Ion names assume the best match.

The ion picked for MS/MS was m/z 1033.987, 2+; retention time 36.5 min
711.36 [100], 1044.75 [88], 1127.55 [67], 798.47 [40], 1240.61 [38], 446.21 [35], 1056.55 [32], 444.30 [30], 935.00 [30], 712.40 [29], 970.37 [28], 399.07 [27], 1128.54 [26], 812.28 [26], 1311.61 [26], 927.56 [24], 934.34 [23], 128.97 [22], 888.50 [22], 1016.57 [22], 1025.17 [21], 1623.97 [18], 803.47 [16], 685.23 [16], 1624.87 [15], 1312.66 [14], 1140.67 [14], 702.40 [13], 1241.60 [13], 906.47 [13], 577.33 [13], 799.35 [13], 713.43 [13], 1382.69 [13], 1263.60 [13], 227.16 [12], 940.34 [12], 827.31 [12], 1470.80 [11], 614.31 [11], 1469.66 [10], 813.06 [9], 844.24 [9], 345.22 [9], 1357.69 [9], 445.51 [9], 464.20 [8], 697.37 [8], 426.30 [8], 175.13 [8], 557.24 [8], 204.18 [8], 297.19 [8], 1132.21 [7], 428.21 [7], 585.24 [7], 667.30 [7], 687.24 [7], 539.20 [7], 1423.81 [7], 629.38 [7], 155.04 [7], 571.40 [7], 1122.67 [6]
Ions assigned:
* 175.13 = y1
* 446.21 = y4
* 614.31 = y6
* 711.36 = y7
* 798.47 = y8
* 927.56 = y9
* 1056.55 = y10
* 1127.55 = y11
* 1240.61 = y12
* 1311.61 = y13
* 1382.69 = y14
* 1469.66 = y15
* 934.34 = y19^2+
* 128.97 = b2
* 297.19 = b4
* 426.30 = b5
* 685.23 = b8
* 827.31 = b10
* 940.34 = b11
* 428.21 = y4-H2O
* 667.30 = b8-H2O
* 1122.67 = b13-H2O
* 1025.17 = precursor-H2O^2+
* 712.40 = y7 13C
* 1128.54 = y11 13C
* 1241.60 = y12 13C
* 1312.66 = y13 13C
* 1470.80 = y15 13C
Interpretation: GAAPEGDSAALAEESPPAPSSR (prob. 0.99)
Modifications: none | Chemical formula: C85H135N25O35 | Monoisotopic mass: 2065.9552 Da | Matched intensity: 53% | Bonds covered: 16 of 21 | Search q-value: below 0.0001 | Protein match: Ras-associating and dilute domain-containing protein (RADIL, Q96JH8) | Protein positions: 943-964 | Precursor neutral mass: 2065.959 Da | Order not fixed by the main ion series: G1-A2, G6-D7, P17-A18, P19-S21

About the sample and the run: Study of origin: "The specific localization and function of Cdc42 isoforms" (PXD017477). Source organism: Homo sapiens. Conditions of this sample: strain: HEK; material: cell lysate; extract: GFP-Trap immunoprecipitation, on-bead trypsin/LysC digest; time: 2 days after transfection. The peptides come from proteins digested with trypsin. Fragmentation was carried out by HCD, with Orbitrap Fusion as the instrument. Low-resolution MS/MS; allow 0.5 m/z on fragment masses.